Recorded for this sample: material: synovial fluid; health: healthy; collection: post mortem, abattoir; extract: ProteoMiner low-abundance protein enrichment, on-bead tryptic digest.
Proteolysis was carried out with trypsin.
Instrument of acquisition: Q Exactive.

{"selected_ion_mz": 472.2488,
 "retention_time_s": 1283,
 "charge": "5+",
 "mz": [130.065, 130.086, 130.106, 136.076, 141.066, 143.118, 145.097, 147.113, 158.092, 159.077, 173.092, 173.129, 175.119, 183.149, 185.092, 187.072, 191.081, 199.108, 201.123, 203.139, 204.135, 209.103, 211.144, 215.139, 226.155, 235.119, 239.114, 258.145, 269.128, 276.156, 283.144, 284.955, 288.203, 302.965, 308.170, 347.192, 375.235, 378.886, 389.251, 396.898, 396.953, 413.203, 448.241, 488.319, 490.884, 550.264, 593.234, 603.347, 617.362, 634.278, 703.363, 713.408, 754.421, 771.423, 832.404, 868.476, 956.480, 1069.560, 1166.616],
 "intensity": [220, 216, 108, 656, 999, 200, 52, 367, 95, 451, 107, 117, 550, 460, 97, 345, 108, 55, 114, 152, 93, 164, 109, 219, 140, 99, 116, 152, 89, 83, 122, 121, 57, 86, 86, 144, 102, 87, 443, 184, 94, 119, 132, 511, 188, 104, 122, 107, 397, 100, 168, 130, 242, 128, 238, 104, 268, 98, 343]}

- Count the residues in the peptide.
  21 residues in total.

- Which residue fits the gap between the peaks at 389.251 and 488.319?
  The residue mass of valine (V) is 99.068, which matches the gap of 99.068.

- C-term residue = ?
  Arginine (R).

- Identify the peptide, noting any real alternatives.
  ADPPKAHVTHHPISDHEVTLR - 99%

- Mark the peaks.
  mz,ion
158.092,y1-NH3
159.077,a2
175.119,y1
187.072,b2
288.203,y2
308.170,AHV internal
389.251,y3
413.203,PISD internal
488.319,y4
550.264,PISDH internal
617.362,y5
754.421,y6
956.480,y8
1069.560,y9
1166.616,y10

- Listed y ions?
  y1, y2, y3, y4, y5, y6, y8, y9 and y10.

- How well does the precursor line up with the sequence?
  Error in ppm: +1.7 (calculated m/z 472.2480).